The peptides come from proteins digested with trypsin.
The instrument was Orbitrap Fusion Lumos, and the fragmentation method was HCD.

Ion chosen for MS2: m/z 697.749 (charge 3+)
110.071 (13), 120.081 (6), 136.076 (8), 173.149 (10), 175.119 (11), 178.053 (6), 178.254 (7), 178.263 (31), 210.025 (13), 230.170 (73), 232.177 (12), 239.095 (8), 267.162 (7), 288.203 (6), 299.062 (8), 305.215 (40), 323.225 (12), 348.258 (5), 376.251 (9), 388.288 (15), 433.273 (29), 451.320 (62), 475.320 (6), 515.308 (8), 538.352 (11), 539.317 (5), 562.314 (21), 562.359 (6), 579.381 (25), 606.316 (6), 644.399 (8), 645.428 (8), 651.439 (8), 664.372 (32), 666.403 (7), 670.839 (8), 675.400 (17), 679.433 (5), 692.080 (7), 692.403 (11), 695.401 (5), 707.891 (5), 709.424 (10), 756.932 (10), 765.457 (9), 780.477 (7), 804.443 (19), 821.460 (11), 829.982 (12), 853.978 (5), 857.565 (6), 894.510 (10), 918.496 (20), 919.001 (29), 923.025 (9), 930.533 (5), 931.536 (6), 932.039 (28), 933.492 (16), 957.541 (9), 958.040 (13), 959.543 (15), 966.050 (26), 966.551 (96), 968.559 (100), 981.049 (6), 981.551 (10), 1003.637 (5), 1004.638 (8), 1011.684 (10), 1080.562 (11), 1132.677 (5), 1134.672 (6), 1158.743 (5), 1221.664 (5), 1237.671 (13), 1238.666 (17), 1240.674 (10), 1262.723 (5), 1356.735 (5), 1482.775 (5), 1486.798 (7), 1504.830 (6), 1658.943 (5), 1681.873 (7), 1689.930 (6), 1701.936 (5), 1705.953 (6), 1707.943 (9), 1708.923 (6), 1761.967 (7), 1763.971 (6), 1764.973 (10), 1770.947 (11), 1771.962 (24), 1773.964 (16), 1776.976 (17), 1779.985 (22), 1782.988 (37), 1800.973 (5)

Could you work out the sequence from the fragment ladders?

The precursor is at m/z 697.749, its charge is 3+, and its neutral mass is 2090.225 Da.

Start at 19.018 (water plus a proton) and follow the y series from the C-terminus:
y1 451.320: +432.302 = K(+304.21)
y2 579.381: +128.061 = Q
y3 1011.684: +432.303 = K(+304.21)
y4 1158.743: +147.059 = F
y ion 1658.943: +500.200 = an unread stretch
End of the y ladder to MH+: 432.29 = Q with the terminal +304.21

b series, read from the N-terminus, beginning at a proton (1.007):
b1 433.273: +432.266 = Q with the terminal +304.21
b2 562.314: +129.041 = E
b3 675.400: +113.086 = L/I
b4 804.443: +129.043 = E
b5 933.492: +129.049 = E
b6 1080.562: +147.070 = F
Going from the last b ion to the whole peptide (MH+ minus water): 992.66 = an unread stretch

Peptide match (+304.21)-QELEEFK(+304.21)QK(+304.21); calc. mass 2090.219 Da. The mass differences alone cannot distinguish L from I.

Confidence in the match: 99%
Annotation: y(1) at 451.320; y(2) at 579.381; y(3) at 1011.684; y(4) at 1158.743; y(5)²⁺ at 644.399; y(7)²⁺ at 765.457; y(8) at 1658.943; y(8)²⁺ at 829.982; b(1) at 433.273; b(2) at 562.314; b(3) at 675.400; b(4) at 804.443; b(5) at 933.492; b(6) at 1080.562; b(7)²⁺ at 756.932; y(2)-NH3 at 562.359; y(8)-NH3²⁺ at 821.460; parent-NH3³⁺ at 692.080; int. EFK(+304.21) at 709.424; immonium F at 120.081; intact tag at 305.215